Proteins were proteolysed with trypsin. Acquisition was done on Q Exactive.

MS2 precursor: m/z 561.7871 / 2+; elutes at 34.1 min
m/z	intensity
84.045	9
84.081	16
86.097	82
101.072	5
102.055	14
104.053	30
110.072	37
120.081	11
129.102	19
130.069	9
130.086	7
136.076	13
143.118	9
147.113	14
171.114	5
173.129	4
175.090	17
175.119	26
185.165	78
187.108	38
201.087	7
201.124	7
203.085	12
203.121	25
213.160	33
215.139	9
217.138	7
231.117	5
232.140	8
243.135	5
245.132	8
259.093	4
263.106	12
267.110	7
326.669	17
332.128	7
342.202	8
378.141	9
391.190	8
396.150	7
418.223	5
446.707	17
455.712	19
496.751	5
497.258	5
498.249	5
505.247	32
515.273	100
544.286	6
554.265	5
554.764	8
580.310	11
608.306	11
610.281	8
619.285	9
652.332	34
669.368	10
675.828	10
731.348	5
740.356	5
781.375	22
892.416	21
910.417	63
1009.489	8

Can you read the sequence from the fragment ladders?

The precursor appears at m/z 561.7871 with charge 2+; its neutral mass is 1121.560 Da.

In the y series, reading runs from the C-terminus and begins at water plus a proton (19.018):
y1 175.119: +156.101 = R
y2 232.140: +57.021 = G
y3 418.223: +186.083 = W
y4 515.273: +97.050 = P
y5 652.332: +137.059 = H
y6 781.375: +129.043 = E
y7 910.417: +129.042 = E
y8 1009.489: +99.072 = V
Last y ion to whole peptide (MH+): 113.08 = L/I

Reading the b ions from the N-terminus, with a proton (1.007) as the start:
b2 213.160: +212.153 = a gap that fits L/I + V (order open)
b3 342.202: +129.042 = E
b5 608.306: +266.104 = a gap that fits E + H (order open)

The peptide LVEEHPWGR is the match, with a theoretical mass of 1121.562 Da. Note that the steps do not separate L from I.

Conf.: secure
Labelled peaks:
m/z 84.045: imm E-H2O
m/z 86.097: imm L/I
m/z 102.055: imm E
m/z 110.072: imm H
m/z 175.119: y1
m/z 185.165: a2
m/z 213.160: b2
m/z 232.140: y2
m/z 259.093: internal EE
m/z 267.110: internal EH
m/z 326.669: y5(2+)
m/z 342.202: b3
m/z 378.141: internal EEH-H2O
m/z 391.190: y6(2+)
m/z 396.150: internal EEH
m/z 418.223: y3
m/z 446.707: y7-H2O(2+)
m/z 455.712: y7(2+)
m/z 498.249: y4-NH3
m/z 505.247: y8(2+)
m/z 515.273: y4
m/z 580.310: a5
m/z 608.306: b5
m/z 652.332: y5
m/z 781.375: y6
m/z 910.417: y7
m/z 1009.489: y8